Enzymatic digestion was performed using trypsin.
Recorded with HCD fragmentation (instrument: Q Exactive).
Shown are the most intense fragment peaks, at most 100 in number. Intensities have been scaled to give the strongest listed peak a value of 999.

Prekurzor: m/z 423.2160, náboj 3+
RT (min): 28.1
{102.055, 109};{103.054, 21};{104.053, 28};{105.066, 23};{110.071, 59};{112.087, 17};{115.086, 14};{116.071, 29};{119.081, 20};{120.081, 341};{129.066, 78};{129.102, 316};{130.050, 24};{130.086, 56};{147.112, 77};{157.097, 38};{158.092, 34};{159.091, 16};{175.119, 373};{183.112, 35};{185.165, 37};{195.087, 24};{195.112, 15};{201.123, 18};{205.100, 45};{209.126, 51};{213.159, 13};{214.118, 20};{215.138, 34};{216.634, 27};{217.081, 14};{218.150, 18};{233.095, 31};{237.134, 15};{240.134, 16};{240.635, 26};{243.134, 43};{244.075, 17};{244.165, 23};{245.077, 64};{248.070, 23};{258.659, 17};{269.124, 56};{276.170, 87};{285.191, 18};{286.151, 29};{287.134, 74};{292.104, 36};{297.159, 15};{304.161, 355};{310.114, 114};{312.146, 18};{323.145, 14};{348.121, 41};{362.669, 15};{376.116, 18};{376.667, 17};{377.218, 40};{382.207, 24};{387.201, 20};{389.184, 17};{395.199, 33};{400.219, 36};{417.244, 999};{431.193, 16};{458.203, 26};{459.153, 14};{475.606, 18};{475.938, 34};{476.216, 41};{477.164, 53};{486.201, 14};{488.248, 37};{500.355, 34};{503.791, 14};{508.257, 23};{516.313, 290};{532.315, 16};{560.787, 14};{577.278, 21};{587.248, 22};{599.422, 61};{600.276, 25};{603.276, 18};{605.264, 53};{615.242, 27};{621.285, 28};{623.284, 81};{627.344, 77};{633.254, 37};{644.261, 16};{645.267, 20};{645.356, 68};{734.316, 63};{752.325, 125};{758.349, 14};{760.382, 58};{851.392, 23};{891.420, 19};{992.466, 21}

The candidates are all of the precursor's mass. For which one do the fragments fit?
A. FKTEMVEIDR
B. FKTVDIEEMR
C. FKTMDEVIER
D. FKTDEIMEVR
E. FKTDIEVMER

C

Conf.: 0.99
Fragment annotation: imm. E = 102.055, imm. M = 104.053, imm. R-NH3 = 112.087, imm. F = 120.081, y1-NH3 = 158.092, y1 = 175.119, internal VI-CO = 185.165, internal TM-CO = 205.100, y3^2+ = 209.126, internal VI = 213.159, internal IE-CO = 215.138, internal DE-CO = 217.081, internal TM = 233.095, internal IE = 243.134, internal DE = 245.077, y4^2+ = 258.659, b2 = 276.170, y2-H2O = 286.151, y2-NH3 = 287.134, y2 = 304.161, b5^2+ = 312.146, internal TMD = 348.121, internal MDE = 376.116, b6^2+ = 376.667, b3 = 377.218, y3-NH3 = 400.219, y3 = 417.244, internal KTMD = 476.216, internal TMDE = 477.164, b4 = 508.257, y4 = 516.313, y9^2+ = 560.787, b5 = 623.284, y5-H2O = 627.344, y5 = 645.356, b6-H2O = 734.316, b6 = 752.325, y6 = 760.382, b7 = 851.392, y7 = 891.420, y8 = 992.466